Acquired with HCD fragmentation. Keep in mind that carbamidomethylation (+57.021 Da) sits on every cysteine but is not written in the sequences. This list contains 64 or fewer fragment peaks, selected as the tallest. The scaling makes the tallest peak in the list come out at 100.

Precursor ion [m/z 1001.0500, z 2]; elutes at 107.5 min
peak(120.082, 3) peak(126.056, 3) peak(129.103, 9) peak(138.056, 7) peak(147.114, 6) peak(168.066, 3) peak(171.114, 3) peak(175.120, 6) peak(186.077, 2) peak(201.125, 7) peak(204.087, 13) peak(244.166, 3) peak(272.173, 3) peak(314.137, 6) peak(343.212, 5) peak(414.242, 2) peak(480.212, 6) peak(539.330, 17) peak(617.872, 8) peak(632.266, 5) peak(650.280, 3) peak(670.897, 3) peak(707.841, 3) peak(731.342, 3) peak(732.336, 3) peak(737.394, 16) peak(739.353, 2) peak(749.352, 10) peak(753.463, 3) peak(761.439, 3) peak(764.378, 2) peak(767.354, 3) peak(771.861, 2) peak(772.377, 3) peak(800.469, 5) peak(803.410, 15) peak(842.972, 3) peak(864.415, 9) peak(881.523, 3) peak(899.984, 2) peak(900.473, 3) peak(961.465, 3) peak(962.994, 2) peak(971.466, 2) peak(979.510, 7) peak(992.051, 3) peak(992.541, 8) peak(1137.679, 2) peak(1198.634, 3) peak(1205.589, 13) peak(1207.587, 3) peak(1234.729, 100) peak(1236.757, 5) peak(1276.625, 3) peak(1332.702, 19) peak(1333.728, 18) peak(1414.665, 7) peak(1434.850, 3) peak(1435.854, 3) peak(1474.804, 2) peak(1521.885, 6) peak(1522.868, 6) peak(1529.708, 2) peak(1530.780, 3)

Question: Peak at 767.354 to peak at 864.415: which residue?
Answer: The step is 97.061; proline (P) has residue mass 97.053 and matches it.

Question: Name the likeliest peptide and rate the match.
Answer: TTNYSTVPQKQTLPVAPR 90%

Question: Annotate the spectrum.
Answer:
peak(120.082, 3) [?] peak(126.056, 3) [?] peak(129.103, 9) [?] peak(138.056, 7) [?] peak(147.114, 6) [?] peak(168.066, 3) [?] peak(171.114, 3) [int(VA)] peak(175.120, 6) [y1] peak(186.077, 2) [?] peak(201.125, 7) [int(TV)] peak(204.087, 13) [?] peak(244.166, 3) [?] peak(272.173, 3) [y2] peak(314.137, 6) [?] peak(343.212, 5) [y3] peak(414.242, 2) [?] peak(480.212, 6) [b4] peak(539.330, 17) [y5] peak(617.872, 8) [y11^2] peak(632.266, 5) [?] peak(650.280, 3) [b6-H2O] peak(670.897, 3) [?] peak(707.841, 3) [?] peak(731.342, 3) [?] peak(732.336, 3) [?] peak(737.394, 16) [?] peak(739.353, 2) [?] peak(749.352, 10) [b7-H2O] peak(753.463, 3) [y7] peak(761.439, 3) [y14^2] peak(764.378, 2) [?] peak(767.354, 3) [b7] peak(771.861, 2) [?] peak(772.377, 3) [?] peak(800.469, 5) [?] peak(803.410, 15) [?] peak(842.972, 3) [y15^2] peak(864.415, 9) [b8] peak(881.523, 3) [y8] peak(899.984, 2) [y16^2] peak(900.473, 3) [?] peak(961.465, 3) [?] peak(962.994, 2) [?] peak(971.466, 2) [?] peak(979.510, 7) [?] peak(992.051, 3) [prec-H2O^2] peak(992.541, 8) [prec-NH3^2] peak(1137.679, 2) [y10] peak(1198.634, 3) [?] peak(1205.589, 13) [?] peak(1207.587, 3) [?] peak(1234.729, 100) [y11] peak(1236.757, 5) [?] peak(1276.625, 3) [?] peak(1332.702, 19) [?] peak(1333.728, 18) [?] peak(1414.665, 7) [?] peak(1434.850, 3) [y13] peak(1435.854, 3) [y13 13C] peak(1474.804, 2) [?] peak(1521.885, 6) [y14] peak(1522.868, 6) [?] peak(1529.708, 2) [?] peak(1530.780, 3) [?]